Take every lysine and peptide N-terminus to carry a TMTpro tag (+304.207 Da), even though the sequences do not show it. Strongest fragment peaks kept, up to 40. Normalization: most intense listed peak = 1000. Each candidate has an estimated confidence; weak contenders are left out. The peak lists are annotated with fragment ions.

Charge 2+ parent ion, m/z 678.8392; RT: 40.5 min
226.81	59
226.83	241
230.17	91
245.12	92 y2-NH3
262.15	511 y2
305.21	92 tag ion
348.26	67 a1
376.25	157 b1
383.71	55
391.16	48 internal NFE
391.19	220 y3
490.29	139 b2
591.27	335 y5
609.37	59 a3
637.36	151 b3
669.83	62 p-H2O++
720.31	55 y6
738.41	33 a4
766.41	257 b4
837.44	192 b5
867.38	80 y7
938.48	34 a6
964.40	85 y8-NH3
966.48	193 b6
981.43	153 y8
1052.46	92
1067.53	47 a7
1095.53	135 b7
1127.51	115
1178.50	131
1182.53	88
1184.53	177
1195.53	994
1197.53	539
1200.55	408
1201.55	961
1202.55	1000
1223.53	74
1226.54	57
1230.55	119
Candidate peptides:
#1 ANFEAEESR (confident, 99%)
Mods: only the fixed ones
Chemical formula: C51[13C]7H90N14[15N]2O21
Matched intensity: 38%
From protein: Uncharacterized protein (Bd2697, Q6MJS2)
Position in protein: 381-389
Neutral mass: 1355.664 Da

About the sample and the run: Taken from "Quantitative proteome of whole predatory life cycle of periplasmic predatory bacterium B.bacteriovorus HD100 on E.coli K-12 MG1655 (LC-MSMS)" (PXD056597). The origin of the sample is Bdellovibrio bacteriovorus HD100. The sample: strain: HD100 and K-12 MG1655; material: cell pellet; genotype: wild type; medium: Ca/HEPES buffer. The digestion used trypsin. The peptides were measured on Orbitrap Fusion Lumos.